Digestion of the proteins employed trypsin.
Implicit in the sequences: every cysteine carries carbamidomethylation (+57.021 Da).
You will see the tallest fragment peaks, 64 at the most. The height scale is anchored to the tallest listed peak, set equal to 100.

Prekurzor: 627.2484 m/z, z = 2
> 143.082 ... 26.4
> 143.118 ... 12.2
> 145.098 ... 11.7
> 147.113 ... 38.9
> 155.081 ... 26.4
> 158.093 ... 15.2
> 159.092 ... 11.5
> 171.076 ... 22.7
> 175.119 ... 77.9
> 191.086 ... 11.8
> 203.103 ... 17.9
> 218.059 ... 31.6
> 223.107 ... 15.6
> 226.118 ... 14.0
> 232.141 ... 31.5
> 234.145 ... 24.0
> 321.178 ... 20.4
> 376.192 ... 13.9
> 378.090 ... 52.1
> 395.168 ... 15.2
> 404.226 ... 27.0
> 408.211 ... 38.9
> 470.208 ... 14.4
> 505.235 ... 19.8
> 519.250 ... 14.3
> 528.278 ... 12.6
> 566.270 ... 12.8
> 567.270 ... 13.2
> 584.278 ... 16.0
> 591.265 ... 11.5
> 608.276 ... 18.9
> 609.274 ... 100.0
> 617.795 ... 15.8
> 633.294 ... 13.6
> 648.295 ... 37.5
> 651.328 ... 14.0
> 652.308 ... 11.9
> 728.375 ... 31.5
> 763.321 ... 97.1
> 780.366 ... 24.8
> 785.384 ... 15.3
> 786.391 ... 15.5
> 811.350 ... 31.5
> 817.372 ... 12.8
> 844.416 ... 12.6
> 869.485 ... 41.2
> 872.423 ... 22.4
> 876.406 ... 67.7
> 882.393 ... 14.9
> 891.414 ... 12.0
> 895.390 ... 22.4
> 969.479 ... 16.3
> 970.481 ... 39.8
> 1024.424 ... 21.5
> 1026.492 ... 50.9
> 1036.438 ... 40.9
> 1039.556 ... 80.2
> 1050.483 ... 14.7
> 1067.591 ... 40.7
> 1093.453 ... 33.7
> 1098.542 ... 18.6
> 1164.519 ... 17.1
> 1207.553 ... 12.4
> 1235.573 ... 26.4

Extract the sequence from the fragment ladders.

For the precursor at m/z 627.2484 in charge state 2+, the neutral mass is 1252.482 Da.

y series, C-terminal residue first, counted from water plus a proton (19.018):
y1 175.119: +156.101 = R
y3 404.226: +229.107 = a gap that fits Q + T (order open)
y4 519.250: +115.024 = D
y5 648.295: +129.045 = E
y6 763.321: +115.026 = D
y7 876.406: +113.085 = L/I
y8 1036.438: +160.032 = C(+57.02)
y9 1093.453: +57.015 = G
The gap from the last y ion to the whole peptide (MH+) is 160.04, which corresponds to C(+57.02)

Start at 1.007 (a proton) and follow the b series from the N-terminus:
b2 218.059: +217.052 = a gap that fits C(+57.02) + G (order open)
b3 378.090: +160.031 = C(+57.02)

These steps get as far as CGCLDED<gap 229.107>R, leaving the gaps open. L = Leu or Ile.

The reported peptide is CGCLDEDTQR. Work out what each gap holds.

229.107: TQ, 229.106 by calculation
The peptide's calculated mass is 1252.481 Da.

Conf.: firm, 99%
Peak identities: y1-NH3 at 158.093, y1 at 175.119, b2 at 218.059, b3 at 378.090, y3 at 404.226, y4 at 519.250, y5 at 648.295, y6 at 763.321, y7 at 876.406, y8 at 1036.438, y9 at 1093.453